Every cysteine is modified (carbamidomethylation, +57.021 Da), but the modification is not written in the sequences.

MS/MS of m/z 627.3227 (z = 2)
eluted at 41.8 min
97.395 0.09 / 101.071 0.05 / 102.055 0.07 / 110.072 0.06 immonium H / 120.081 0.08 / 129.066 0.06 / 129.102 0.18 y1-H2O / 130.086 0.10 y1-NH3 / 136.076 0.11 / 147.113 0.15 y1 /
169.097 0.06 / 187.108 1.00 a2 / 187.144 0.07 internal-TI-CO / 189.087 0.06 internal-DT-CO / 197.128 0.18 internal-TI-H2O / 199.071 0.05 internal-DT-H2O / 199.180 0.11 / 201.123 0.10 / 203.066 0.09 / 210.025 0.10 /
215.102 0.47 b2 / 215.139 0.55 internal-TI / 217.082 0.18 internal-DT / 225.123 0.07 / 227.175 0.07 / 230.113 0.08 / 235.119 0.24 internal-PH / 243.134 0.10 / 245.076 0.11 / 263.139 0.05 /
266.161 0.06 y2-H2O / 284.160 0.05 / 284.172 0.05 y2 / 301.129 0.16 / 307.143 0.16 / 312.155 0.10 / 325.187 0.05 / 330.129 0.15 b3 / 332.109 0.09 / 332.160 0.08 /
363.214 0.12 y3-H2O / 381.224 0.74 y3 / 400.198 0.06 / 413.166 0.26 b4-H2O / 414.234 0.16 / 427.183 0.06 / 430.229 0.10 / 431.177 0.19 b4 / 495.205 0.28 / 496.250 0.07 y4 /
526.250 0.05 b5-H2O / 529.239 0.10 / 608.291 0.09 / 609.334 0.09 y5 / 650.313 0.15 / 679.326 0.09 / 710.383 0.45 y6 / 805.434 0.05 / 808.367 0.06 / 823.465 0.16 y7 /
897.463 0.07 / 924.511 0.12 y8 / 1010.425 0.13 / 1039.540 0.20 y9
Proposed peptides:
  DVDTITLDPHK: 99%
Modifications: none
Molecular formula: C54H88N14O20
Calculated monoisotopic mass: 1252.6299 Da
Intensity explained: 63%
Bond coverage: 9 of 10
Source protein: Uncharacterized protein (PLOB_00041984, A0ABN8PDR6)
Species: Porites lobata
Likely also present: EISDEAIGMCK [z=2] - b2 243.134, y2 307.143, y4 495.205, y5 608.291, y6 679.326, y7 808.367, y9 1010.425

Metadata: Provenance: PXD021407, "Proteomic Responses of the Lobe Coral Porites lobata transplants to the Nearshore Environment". The sample was sourced from Porites lobata. Experimental condition: material: coral fragment; extract: host S9 post-mitochondrial protein fraction, tryptic digest. Digestion enzyme: trypsin. Spectra were recorded on Q Exactive using HCD fragmentation.